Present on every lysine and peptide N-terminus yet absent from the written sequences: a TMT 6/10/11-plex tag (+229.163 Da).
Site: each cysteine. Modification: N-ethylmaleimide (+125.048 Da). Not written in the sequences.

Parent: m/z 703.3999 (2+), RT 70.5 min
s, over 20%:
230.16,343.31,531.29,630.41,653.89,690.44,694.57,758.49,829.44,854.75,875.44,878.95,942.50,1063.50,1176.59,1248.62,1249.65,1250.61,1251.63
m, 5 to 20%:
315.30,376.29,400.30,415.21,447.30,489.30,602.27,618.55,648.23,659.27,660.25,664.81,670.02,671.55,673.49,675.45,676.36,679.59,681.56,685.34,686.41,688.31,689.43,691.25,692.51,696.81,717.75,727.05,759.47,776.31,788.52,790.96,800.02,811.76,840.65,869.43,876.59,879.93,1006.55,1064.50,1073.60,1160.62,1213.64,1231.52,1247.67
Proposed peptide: LGMVQAIMSAR
Assignment confidence: confident, 99%
Modifications: only the fixed ones | Error: +4.9 ppm | Backbone bonds with an ion: 10 of 10 | Protein match: Laminin subunit beta-2 (Lamb2, Q61292) | Protein's organism: Mus musculus | Precursor neutral mass: 1404.785 Da | Order not fixed by the main ion series: none
Fragment annotation:
315.30  a1+
343.31  b1+
400.30  b2+
531.29  b3+
602.27  a4+
630.41  b4+
648.23  y6+
694.57  precursor-H2O++
758.49  b5+
759.47  b5+ isotope
776.31  y7+
829.44  b6+
875.44  y8+
876.59  y8+ isotope
942.50  b7+
1006.55  y9+
1063.50  y10+
1064.50  y10+ isotope
1073.60  b8+
1160.62  b9+
1213.64  b10-H2O+
1231.52  b10+

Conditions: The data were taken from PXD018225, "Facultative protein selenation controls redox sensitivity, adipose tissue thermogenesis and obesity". The material is from Mus musculus. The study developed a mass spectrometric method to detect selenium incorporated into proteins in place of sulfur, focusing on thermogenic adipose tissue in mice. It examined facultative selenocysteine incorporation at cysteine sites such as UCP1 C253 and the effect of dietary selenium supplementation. Proteins were cut into peptides with trypsin. Instrument and fragmentation method: LTQ Orbitrap Velos, CID. Low-resolution MS/MS; allow 0.5 m/z on fragment masses.